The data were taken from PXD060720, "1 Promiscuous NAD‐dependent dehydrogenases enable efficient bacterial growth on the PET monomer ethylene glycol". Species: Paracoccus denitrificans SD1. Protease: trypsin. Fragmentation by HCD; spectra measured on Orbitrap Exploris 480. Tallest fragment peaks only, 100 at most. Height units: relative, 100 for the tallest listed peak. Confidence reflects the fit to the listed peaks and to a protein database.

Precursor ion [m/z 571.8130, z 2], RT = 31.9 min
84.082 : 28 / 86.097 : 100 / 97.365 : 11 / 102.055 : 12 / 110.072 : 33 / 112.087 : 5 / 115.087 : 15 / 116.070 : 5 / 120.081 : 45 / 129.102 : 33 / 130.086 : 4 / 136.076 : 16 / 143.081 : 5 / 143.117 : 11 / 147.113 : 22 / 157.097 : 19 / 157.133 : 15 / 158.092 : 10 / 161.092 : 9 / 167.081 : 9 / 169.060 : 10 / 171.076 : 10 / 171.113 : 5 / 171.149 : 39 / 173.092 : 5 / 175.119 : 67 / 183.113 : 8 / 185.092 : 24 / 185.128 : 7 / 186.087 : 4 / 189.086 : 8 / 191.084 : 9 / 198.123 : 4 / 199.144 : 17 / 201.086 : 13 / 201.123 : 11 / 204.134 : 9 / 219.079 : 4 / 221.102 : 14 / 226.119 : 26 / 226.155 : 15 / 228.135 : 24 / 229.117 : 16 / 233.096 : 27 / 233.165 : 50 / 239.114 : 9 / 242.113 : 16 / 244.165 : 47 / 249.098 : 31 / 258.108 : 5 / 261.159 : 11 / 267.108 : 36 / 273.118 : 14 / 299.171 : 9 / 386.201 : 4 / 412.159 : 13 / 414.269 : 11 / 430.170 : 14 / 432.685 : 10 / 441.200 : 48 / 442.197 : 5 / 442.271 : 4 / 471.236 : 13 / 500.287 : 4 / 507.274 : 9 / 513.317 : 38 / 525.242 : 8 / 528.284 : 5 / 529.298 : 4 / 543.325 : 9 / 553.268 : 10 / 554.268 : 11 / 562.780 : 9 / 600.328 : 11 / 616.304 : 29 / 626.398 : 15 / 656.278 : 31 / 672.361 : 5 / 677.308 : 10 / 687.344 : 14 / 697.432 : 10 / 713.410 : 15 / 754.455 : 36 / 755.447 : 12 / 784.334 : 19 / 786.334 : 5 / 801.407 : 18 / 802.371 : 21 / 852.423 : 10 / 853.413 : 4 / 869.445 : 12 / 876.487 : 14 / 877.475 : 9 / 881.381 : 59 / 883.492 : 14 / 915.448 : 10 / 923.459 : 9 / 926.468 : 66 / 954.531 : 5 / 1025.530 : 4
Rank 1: STAEGALPAAVR (confident)
Modified residues: none
Precursor error: +2.0 ppm
Share of listed intensity explained: 22%
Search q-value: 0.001
From protein: Sarcosine oxidase, alpha subunit family (Pden_0515, A1AZD3)
Position in protein: 353-364
Residues whose order the peaks leave open: S1-T2, P8-A10
Matched peaks: 86.097 L/I immonium, 102.055 E immonium, 112.087 R-NH3 immonium, 158.092 y1-NH3, 161.092 a2, 171.076 b2-H2O, 175.119 y1, 189.086 b2, 242.113 b3-H2O, 258.108 internal-AEG, 513.317 y5, 626.398 y6, 697.432 y7, 754.455 y8, 869.445 b10, 883.492 y9, 954.531 y10
Likely interfering peptide: LDLDAPDTQR, 2+, precursor 572.29. Ions: 229.117 b2, 616.304 y5, 687.344 y6, 802.371 y7, 915.448 y8